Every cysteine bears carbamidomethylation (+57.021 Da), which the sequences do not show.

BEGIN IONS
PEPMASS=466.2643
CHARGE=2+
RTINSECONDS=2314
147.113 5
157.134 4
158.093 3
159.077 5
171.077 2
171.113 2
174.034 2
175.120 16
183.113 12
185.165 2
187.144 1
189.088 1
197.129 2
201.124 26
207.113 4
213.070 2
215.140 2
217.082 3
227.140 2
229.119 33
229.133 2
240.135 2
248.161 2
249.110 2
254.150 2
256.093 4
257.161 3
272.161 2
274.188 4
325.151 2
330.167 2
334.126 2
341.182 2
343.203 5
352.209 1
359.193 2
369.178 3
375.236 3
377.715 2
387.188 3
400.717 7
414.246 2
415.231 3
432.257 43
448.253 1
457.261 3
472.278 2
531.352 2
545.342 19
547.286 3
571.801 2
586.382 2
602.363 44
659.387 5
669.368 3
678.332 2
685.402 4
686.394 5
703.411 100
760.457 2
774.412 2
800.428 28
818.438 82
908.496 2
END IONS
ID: IDTGLGTVR, almost certain
Modifications: none
Calculated mass: 930.5134 Da
Precursor error: +0.6 ppm
Intensity explained: 84%
Cleavages seen: 8 of 8
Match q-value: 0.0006
Organism: Chlamydomonas reinhardtii
Residues the ladder does not order: none
Assignments: y(1)-NH3 158.093, int(TG) 159.077, int(GL) 171.113, y(1) 175.120, int(DT-CO) 189.088, a(2) 201.124, int(DT) 217.082, b(2) 229.119, int(TGL-H2O) 254.150, y(2)-NH3 257.161, int(TGL) 272.161, y(2) 274.188, b(3) 330.167, y(7)-H2O 2+ 343.203, y(7) 2+ 352.209, a(4) 359.193, b(4)-H2O 369.178, y(3) 375.236, b(4) 387.188, y(8)-H2O 2+ 400.717, y(4)-H2O 414.246, y(4)-NH3 415.231, y(4) 432.257, precursor-H2O 2+ 457.261, y(5) 545.342, y(6) 602.363, y(7)-H2O 685.402, y(7) 703.411, y(8)-H2O 800.428, y(8) 818.438

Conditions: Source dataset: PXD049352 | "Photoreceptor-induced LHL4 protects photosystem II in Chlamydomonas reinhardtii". Organism: Chlamydomonas reinhardtii. Protein digestion was performed with trypsin. Data were collected on Orbitrap Exploris 480.